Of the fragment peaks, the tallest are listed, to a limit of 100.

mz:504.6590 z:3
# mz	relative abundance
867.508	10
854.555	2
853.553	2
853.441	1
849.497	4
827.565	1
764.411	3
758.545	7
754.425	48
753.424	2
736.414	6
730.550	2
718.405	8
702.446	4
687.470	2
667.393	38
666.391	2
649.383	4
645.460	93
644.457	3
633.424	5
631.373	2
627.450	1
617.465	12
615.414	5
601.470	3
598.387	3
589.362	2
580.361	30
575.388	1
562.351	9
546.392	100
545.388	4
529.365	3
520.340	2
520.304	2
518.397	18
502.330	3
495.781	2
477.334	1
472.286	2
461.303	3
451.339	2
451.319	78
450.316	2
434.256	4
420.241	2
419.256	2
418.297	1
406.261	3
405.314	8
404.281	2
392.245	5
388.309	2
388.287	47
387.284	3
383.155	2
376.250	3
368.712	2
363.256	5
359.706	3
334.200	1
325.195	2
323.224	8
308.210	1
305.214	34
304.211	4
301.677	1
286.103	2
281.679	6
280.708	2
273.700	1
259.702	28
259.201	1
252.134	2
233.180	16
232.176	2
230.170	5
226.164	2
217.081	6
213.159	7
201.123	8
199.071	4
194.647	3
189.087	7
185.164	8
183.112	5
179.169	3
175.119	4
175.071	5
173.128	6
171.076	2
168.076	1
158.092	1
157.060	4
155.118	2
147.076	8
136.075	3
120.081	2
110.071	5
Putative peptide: K[+304.2071]LVLSSEK[+304.2071] (prob. 85%)
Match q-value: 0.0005 | Observed mass: 1510.955 Da | Residues whose order the peaks leave open: K1-L2
Assignments: y1 = 451.32; y1++ = 226.16; y2 = 580.36; y3 = 667.39; y3++ = 334.20; y4 = 754.43; y5 = 867.51; y5++ = 434.26; b2 = 546.39; b2++ = 273.70; b3 = 645.46; b4 = 758.55; y2-H2O = 562.35; y2-H2O++ = 281.68; y3-H2O = 649.38; y3-H2O++ = 325.20; y4-H2O = 736.41; y4-H2O++ = 368.71; y5-H2O = 849.50; b2-NH3 = 529.37; b3-H2O = 627.45; b5-H2O = 827.57; a1 = 405.31; a2 = 518.40; a3 = 617.47; a4 = 730.55; internal SS-CO = 147.08; internal SS-H2O = 157.06; internal LS-CO = 173.13; internal SS = 175.07; internal LS-H2O = 183.11; internal LV-CO = 185.16; internal SE-CO = 189.09; internal SE-H2O = 199.07; internal LS = 201.12; internal LV = 213.16; internal SE = 217.08; tag ion = 305.21

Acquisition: The material is from Homo sapiens. Cleavage enzyme: trypsin. Recorded with HCD fragmentation (instrument: Orbitrap Exploris 480).